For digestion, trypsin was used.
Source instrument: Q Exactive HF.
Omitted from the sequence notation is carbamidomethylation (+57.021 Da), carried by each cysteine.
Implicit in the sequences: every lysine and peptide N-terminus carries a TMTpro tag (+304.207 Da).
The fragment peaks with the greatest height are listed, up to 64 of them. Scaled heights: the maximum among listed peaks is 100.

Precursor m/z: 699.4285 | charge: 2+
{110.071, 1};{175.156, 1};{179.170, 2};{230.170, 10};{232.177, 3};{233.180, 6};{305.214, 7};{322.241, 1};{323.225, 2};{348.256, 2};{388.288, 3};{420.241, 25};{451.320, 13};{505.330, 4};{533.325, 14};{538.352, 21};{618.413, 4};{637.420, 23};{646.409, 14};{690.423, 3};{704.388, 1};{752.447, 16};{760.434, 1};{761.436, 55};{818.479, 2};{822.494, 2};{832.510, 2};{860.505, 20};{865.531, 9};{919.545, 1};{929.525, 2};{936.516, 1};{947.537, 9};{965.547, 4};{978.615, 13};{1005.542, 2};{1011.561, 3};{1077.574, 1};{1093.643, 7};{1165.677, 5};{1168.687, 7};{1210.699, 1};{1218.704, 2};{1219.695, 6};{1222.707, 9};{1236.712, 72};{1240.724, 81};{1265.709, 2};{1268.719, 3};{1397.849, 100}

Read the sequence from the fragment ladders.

The precursor is at m/z 699.4285, its charge is 2+, and its neutral mass is 1396.842 Da.

y ladder, read from the C-terminal end, beginning with water plus a proton (19.018):
y1 451.320: +432.302 = K(+304.21)
y2 538.352: +87.032 = S
y3 637.420: +99.068 = V
y4 752.447: +115.027 = D
y5 865.531: +113.084 = L/I
y6 978.615: +113.084 = L/I
Final y -> MH+: 419.23 = D with the terminal +304.21

b-ion ladder, read starting at the N-terminus, from a single proton (1.007):
b1 420.241: +419.234 = D with the terminal +304.21
b2 533.325: +113.084 = L/I
b3 646.409: +113.084 = L/I
b4 761.436: +115.027 = D
b5 860.505: +99.069 = V
b6 947.537: +87.032 = S
The whole peptide (MH+ - H2O) lies 432.30 above the last b ion, matching K(+304.21)

The match is DLLDVSK (calculated mass 1396.842 Da). The ladders do not distinguish L from I.

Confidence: 99%
Interpreted peaks:
- whole tag, 305.214
- b1, 420.241
- y1, 451.320
- a2, 505.330
- b2, 533.325
- y2, 538.352
- a3, 618.413
- y3, 637.420
- b3, 646.409
- precursor-H2O 2+, 690.423
- y4, 752.447
- b4, 761.436
- a5, 832.510
- b5, 860.505
- y5, 865.531
- a6, 919.545
- b6-H2O, 929.525
- b6, 947.537
- y6, 978.615
- precursor, 1397.849